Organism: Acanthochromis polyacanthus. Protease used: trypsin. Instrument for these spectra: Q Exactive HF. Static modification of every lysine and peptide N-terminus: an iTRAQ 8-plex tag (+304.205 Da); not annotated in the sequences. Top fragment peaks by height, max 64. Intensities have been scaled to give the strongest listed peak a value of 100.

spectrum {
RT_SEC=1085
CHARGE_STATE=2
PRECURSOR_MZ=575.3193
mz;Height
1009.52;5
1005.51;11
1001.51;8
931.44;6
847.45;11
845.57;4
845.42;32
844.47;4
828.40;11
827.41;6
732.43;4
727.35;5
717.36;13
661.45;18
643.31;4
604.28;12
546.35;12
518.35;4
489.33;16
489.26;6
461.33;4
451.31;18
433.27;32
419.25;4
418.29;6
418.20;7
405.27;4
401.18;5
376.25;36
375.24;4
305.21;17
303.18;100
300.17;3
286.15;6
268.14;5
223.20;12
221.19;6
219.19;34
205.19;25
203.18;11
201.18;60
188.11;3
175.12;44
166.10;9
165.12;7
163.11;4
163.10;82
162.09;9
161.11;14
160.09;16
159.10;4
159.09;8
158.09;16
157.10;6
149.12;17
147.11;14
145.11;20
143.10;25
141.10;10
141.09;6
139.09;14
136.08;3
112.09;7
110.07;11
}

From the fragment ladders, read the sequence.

With a charge of 2+, the precursor at m/z 575.3193 amounts to 1148.624 Da as a neutral molecule.

From the C-terminus, the y series, with water plus one proton (19.018) as its origin:
y1 175.12: +156.10 = R
y(n) 303.18: +128.06 = a mass that would fit Q, or A + G
y(n) 418.20: +115.02 = D
y(n) 604.28: +186.08 = W
y(n) 717.36: +113.08 = L/I
MH+ - last y ion: 432.27 = Q with the terminal +304.21

The b ions, taken from the N-terminus, build up from a proton (1.007):
b1 433.27: +432.26 = Q with the terminal +304.21
b2 546.35: +113.08 = L/I
b3 732.43: +186.08 = W
b4 847.45: +115.02 = D
Delta mass, final b ion to full peptide (MH+ minus water): 284.17 = a mass that would fit Q + R

The steps fix QLWD{128.06}R, where a mass stands for residues that they leave open. I and L are not distinguished.

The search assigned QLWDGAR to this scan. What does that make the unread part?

Gap 128.06 -> GA (128.059)
The whole peptide comes to 1148.625 Da, against 1148.624 measured.

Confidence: 98%
Labelled peaks: 175.12 is y1 | 303.18 is y3 | 418.20 is y4 | 604.28 is y5 | 717.36 is y6 | 433.27 is b1 | 546.35 is b2 | 732.43 is b3 | 847.45 is b4 | 158.09 is y1-NH3 | 286.15 is y3-NH3 | 401.18 is y4-NH3 | 405.27 is a1 | 518.35 is a2 | 112.09 is immonium R-NH3 | 159.09 is immonium W | 305.21 is cleaved tag